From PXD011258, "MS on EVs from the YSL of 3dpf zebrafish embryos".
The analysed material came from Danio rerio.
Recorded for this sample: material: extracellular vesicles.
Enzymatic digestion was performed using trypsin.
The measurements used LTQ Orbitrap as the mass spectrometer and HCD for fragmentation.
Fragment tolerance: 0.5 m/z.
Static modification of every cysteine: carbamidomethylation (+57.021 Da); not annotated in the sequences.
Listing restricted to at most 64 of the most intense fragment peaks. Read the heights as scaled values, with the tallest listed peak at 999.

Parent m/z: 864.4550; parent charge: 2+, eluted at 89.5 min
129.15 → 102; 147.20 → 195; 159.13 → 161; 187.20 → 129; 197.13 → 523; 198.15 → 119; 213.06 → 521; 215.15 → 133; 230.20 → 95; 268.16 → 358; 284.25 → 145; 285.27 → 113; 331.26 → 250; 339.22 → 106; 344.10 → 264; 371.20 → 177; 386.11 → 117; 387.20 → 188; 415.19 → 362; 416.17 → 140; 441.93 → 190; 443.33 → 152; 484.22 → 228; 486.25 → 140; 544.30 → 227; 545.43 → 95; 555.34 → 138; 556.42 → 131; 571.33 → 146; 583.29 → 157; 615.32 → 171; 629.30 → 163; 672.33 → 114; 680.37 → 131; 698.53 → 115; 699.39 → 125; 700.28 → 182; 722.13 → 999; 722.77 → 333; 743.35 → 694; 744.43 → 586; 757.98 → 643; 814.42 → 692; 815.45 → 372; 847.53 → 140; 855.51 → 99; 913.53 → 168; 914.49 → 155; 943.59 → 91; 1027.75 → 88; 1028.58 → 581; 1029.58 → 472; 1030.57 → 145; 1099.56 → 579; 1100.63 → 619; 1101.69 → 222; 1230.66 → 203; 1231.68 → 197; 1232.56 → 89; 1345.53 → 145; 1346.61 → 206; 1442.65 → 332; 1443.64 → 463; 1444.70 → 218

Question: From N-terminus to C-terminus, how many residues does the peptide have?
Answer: 18 residues long.

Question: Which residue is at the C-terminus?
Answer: Lysine, symbol K.

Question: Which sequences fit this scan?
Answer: ITAPDMAS[+27.9949]VAGAANVAIK (fairly high, 90%)

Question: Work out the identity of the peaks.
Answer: y1-H2O 129.15, y1 147.20, a2 187.20, b2-H2O 197.13, b2 215.15, b3-H2O 268.16, y3 331.26, y5 544.30, y5 M+1 545.43, y6 615.32, b6 629.30, a7 672.33, b7 700.28, y15(2+) 722.13, y8 743.35, y9 814.42, y9 M+1 815.45, parent-H2O(2+) 855.51, y10 913.53, y11 1028.58, y11 M+1 1029.58, y12 1099.56, y13 1230.66, y13 M+1 1231.68, y14 1345.53, y15 1442.65

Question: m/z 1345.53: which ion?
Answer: Ion: y14. m/z: 1345.53. Corresponds to the last 14 residues (DMASVAGAANVAIK), charge 1+.

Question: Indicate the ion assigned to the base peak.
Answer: The signal at m/z 722.13 corresponds to y15(2+), namely the last 15 residues (PDMASVAGAANVAIK), charge 2+.

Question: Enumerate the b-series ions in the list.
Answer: b2, b6 and b7.

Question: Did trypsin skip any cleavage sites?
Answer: None.